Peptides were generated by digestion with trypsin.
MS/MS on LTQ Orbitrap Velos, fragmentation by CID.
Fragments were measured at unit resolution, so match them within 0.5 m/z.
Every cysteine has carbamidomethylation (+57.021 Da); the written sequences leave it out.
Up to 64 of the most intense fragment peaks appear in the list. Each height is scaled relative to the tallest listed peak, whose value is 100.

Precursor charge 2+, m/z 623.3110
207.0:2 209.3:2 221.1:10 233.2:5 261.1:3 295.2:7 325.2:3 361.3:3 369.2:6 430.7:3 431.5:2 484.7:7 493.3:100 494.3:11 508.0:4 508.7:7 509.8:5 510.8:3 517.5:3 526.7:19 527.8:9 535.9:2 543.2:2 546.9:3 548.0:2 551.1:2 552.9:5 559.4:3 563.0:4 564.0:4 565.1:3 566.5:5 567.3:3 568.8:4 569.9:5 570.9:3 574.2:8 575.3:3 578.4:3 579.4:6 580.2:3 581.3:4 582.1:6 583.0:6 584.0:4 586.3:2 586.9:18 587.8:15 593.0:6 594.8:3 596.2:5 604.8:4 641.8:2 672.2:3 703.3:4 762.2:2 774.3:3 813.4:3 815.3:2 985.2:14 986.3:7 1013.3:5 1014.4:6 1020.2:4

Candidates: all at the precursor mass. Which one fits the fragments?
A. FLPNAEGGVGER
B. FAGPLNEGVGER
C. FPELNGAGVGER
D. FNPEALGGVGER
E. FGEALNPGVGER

A. Ion matches (b and y): 10 for A, 2 for B, 2 for C, 5 for D and 2 for E.

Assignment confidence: 0.98
Explained peaks: {"y10++": 493.3, "y10": 985.2, "y6": 574.2, "y10 M+1": 986.3, "a2": 233.2, "y7": 703.3, "b6": 672.2, "y6 M+1": 575.3, "y3": 361.3, "y8": 774.3, "b2": 261.1, "b5": 543.2}